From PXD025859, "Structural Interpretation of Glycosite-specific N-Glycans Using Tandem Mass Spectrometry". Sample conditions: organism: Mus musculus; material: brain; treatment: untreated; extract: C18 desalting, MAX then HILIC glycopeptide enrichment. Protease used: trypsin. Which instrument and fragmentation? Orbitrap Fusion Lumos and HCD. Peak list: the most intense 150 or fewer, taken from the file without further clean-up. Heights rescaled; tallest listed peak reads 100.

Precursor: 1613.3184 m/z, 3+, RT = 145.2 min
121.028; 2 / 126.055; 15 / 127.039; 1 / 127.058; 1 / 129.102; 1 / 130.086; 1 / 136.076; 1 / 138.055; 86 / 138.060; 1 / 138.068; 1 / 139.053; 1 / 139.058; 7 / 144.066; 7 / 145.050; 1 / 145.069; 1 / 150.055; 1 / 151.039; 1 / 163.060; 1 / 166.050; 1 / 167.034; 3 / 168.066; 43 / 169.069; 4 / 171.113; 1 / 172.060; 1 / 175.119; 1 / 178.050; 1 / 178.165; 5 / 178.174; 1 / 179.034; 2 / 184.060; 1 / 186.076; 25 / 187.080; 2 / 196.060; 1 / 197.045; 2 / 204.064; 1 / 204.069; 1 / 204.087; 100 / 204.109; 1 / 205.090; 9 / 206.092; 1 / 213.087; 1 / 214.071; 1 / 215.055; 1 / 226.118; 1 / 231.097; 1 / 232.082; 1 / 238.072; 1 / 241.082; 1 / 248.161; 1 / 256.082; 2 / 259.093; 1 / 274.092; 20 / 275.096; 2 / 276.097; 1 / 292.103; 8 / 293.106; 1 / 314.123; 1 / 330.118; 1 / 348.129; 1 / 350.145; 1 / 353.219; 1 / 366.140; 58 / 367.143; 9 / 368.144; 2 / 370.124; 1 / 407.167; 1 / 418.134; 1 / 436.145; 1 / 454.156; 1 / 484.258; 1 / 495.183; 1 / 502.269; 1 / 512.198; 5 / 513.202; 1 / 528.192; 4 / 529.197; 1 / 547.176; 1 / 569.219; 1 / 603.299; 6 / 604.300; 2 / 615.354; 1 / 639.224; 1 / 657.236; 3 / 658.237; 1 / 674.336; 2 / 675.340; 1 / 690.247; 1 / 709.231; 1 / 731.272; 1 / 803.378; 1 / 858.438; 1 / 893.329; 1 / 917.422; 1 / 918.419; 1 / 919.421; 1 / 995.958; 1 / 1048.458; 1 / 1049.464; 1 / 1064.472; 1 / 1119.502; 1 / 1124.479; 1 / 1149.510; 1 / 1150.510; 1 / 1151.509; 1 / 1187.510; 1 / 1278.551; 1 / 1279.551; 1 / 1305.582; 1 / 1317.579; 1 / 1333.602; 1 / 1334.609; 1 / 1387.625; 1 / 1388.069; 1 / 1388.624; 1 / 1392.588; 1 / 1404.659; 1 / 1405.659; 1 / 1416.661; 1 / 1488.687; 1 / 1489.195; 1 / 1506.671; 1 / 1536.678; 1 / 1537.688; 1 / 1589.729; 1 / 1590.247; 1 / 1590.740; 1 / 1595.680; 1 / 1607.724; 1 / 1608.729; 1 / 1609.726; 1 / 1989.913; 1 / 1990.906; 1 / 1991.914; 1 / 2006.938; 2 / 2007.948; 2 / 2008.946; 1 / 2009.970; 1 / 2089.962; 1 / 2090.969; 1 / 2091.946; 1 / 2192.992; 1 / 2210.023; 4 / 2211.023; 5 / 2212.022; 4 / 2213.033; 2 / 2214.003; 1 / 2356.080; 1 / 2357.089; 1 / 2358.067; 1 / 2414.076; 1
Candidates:
1) AVISMLN(HexNAc7Hex6Fuc1NeuAc1)ETMNEAPEETK - 90%
Modified residues: an N-glycan of composition HexNAc7Hex6Fuc1NeuAc1 on N7 | Theoretical neutral mass: 4836.9595 Da | Precursor error: -5.4 ppm | Intensity explained: 83% | Taxon: Mus musculus | Precursor neutral mass: 4836.933 Da | Order not shown by the fragments: A1-E8, N11-E12, P14-K18
Explained peaks:
204.087 oxonium HexNAc
138.055 oxonium HexNAc fragment
366.140 oxonium HexHexNAc
168.066 oxonium HexNAc-2H2O
186.076 oxonium HexNAc-H2O
274.092 oxonium NeuAc-H2O
205.090 oxonium HexNAc 13C
367.143 oxonium HexHexNAc 13C
292.103 oxonium NeuAc
144.066 oxonium HexNAc fragment
603.299 y5
2211.023 Y1 13C
512.198 oxonium HexHexNAcFuc
2210.023 Y1
528.192 oxonium Hex2HexNAc
169.069 oxonium HexNAc-2H2O 13C
2212.022 Y1 13C2
657.236 oxonium HexHexNAcNeuAc
275.096 oxonium NeuAc-H2O 13C
2007.948 Y0 13C
187.080 oxonium HexNAc-H2O 13C
674.336 y6
604.300 y5 13C
2213.033 Y1 13C3
2006.938 Y0
368.144 oxonium HexHexNAc 13C2
2008.946 Y0 13C2
917.422 y8
1149.510 y10
513.202 oxonium HexHexNAcFuc 13C
658.237 oxonium HexHexNAcNeuAc 13C
1150.510 y10 13C
1048.458 y9
1404.659 b13
293.106 oxonium NeuAc 13C
206.092 oxonium HexNAc 13C2
675.340 y6 13C
918.419 y8 13C
129.102 y1-H2O
1049.464 y9 13C
1405.659 b13 13C
529.197 oxonium Hex2HexNAc 13C
241.082 int. EE-H2O
259.093 int. EE
145.069 oxonium HexNAc fragment 13C
213.087 int. ET-H2O
919.421 y8 13C2
1151.509 y10 13C2
231.097 int. ET
276.097 oxonium NeuAc-H2O 13C2